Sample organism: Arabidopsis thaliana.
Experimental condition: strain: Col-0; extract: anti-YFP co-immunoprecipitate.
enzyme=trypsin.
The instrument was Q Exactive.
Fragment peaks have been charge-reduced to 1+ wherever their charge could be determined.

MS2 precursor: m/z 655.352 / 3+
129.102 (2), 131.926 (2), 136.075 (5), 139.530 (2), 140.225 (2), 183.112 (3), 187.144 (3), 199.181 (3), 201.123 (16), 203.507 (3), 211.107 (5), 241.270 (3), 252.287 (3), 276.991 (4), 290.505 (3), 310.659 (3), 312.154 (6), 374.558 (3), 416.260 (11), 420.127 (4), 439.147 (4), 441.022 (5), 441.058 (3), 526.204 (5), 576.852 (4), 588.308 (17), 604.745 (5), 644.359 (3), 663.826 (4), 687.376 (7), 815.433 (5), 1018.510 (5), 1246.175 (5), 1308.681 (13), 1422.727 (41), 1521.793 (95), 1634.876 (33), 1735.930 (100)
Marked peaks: no ion series assigned
Best candidate: unassigned
Measured neutral mass: 1963.034 Da